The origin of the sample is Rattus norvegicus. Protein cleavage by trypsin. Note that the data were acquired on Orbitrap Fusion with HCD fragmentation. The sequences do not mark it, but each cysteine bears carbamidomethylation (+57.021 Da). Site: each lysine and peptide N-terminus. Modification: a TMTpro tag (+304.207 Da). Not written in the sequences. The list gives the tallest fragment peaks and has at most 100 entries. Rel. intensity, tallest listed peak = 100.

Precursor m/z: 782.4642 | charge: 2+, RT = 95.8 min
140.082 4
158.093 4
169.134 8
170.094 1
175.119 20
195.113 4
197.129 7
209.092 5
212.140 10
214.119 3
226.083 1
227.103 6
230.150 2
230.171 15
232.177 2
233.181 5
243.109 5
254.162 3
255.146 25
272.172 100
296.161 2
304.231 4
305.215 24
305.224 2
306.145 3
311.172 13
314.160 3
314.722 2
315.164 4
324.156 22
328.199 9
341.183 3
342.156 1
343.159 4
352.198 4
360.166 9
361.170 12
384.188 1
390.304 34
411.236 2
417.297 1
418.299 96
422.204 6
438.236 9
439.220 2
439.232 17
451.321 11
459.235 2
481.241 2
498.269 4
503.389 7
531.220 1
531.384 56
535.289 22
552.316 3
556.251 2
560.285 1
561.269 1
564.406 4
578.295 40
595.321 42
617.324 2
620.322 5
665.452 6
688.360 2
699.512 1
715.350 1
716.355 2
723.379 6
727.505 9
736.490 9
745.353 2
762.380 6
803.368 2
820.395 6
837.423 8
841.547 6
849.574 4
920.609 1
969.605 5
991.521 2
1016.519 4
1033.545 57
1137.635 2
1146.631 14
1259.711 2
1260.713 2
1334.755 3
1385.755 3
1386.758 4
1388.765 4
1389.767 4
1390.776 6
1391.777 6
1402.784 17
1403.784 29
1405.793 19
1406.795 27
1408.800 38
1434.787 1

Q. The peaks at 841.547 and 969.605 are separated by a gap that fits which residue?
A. gap=128.058; residue=glutamine (Q); residue mass=128.059

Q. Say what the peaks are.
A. 175.12 = y1; 272.17 = y2; 498.27 = y4; 595.32 = y5; 723.38 = y6; 837.42 = y7; 1033.55 = y9; 1146.63 = y10; 418.30 = b1; 531.38 = b2; 727.51 = b4; 841.55 = b5; 969.61 = b6; 158.09 = y1-NH3; 254.16 = y2-H2O; 255.15 = y2-NH3; 384.19 = y3-NH3; 481.24 = y4-NH3; 578.30 = y5-NH3; 820.40 = y7-NH3; 1016.52 = y9-NH3; 390.30 = a1; 503.39 = a2; 699.51 = a4; 169.13 = int. PV-CO; 195.11 = int. PP; 197.13 = int. PV; 209.09 = int. PE-H2O; 214.12 = int. VN; 227.10 = int. PE; 243.11 = int. NQ; 306.15 = int. PPE-H2O; 311.17 = int. PVN; 324.16 = int. PPE; 439.23 = int. PVNQ; 305.22 = intact tag

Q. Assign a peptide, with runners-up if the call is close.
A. LIPVNQPPEPR
Conf.: 99%

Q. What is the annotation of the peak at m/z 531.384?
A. What appears at m/z 531.384 is b2, namely the first 2 residues (LI), charge 1+.